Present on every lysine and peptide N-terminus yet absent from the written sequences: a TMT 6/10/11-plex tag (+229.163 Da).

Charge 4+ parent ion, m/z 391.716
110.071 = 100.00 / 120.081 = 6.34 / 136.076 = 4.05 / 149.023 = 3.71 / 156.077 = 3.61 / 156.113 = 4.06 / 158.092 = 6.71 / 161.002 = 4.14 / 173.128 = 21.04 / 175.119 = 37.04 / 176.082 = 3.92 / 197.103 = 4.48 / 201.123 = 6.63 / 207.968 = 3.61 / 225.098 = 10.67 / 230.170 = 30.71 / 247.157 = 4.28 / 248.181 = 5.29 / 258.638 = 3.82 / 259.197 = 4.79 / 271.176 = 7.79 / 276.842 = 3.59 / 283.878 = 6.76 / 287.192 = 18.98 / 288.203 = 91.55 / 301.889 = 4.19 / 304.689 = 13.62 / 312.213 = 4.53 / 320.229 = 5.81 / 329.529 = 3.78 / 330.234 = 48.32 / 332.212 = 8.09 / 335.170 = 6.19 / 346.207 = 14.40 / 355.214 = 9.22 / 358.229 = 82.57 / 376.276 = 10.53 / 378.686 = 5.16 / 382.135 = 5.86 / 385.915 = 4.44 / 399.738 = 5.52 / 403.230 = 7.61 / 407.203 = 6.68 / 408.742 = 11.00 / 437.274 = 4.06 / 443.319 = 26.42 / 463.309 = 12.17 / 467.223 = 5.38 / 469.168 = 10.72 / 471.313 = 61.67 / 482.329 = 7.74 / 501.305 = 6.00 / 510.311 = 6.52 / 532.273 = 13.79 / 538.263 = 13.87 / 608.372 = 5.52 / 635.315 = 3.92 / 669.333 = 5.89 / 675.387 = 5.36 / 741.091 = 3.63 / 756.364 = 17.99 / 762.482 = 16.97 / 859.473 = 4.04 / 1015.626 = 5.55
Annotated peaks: immonium H at 110.07; y1-17 at 158.09; int(TV-28) at 173.13; y1 at 175.12; int(SH-28) at 197.10; int(TV) at 201.12; int(SH) at 225.10; tag ion at 230.17; a1 at 259.20; y2-17 at 271.18; b1 at 287.19; y2 at 288.20; b4^2 at 304.69; a2 at 330.23; y5^2 at 335.17; b5-18^2 at 346.21; b5^2 at 355.21; b2 at 358.23; y6^2 at 378.69; int(HED) at 382.14; y3 at 403.23; a3 at 443.32; int(SHED) at 469.17; b3 at 471.31; y4 at 532.27; y9-18^2 at 538.26; b4 at 608.37; y5 at 669.33; y6 at 756.36
Top candidate: GALHTVSHEDIR
Match confidence: 99%
Calculated mass: 1562.8368 Da | Matched intensity: 77% | Backbone bonds with an ion: 11 of 11 | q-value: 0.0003 | Order taken from the database: none

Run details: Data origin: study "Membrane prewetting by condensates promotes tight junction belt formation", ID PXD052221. The specimen is from Canis lupus familiaris. Time-resolved APEX2 proximity proteomics of ZO-1 in MDCK-II cells after a calcium switch, to follow how tight junction composition changes during belt assembly. Samples are compared with the calcium-depleted state (time zero) using TMT10plex labelling. Conditions of this sample: strain: MDCK-II. Digestion: trypsin. MS/MS acquired on Orbitrap Fusion Lumos.